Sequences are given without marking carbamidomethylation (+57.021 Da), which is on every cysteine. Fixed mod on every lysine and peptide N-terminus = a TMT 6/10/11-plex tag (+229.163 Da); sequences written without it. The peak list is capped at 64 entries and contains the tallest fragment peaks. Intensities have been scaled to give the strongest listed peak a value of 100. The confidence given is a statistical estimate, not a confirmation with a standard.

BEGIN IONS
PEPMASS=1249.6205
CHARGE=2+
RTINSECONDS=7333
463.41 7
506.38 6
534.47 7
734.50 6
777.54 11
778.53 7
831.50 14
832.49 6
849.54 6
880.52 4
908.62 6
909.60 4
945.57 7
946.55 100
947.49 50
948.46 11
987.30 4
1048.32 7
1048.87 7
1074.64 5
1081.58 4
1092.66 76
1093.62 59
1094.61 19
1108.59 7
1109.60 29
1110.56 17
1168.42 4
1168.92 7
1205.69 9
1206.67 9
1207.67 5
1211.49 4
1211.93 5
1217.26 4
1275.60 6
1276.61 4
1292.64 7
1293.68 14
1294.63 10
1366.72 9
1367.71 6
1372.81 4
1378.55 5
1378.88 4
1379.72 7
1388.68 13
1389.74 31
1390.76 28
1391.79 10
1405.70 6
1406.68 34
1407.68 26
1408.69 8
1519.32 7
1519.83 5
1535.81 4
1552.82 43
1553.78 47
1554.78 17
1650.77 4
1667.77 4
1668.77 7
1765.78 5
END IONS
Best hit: FELN(-nh3)DDYPSLPSMGWASK
Confidence in the match: more likely than not
Neutral mass: 2497.226 Da
Labelled peaks: 946.55 (b6), 1092.66 (y8), 1093.62 (y8 13C), 947.49 (b6 13C), 1553.78 (y12 13C), 1552.82 (y12), 1406.68 (b10), 1389.74 (y11), 1109.60 (b7), 1390.76 (y11 13C), 1407.68 (b10 13C), 1110.56 (b7 13C), 1293.68 (b9), 831.50 (b5), 1388.68 (b10-H2O), 777.54 (y5), 1294.63 (b9 13C), 1206.67 (b8), 1205.69 (y9), 534.47 (y3), 463.41 (y2), 778.53 (y5 13C), 1292.64 (y10), 506.38 (b2), 1275.60 (b9-H2O), 832.49 (b5 13C), 908.62 (y6), 1207.67 (b8 13C), 1074.64 (y8-H2O), 1535.81 (y12-NH3), 1667.77 (y13), 1372.81 (y11-NH3), 1081.58 (a7)

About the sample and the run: Organisms in this study: Homo sapiens and Bos taurus. Experimental condition: material: eye lens; extract: tryptic peptides, high-pH reversed-phase fraction; fraction: 4. Digestion enzyme: trypsin. Acquired on Orbitrap Fusion Lumos with CID. Fragments were measured at unit resolution, so match them within 0.5 m/z.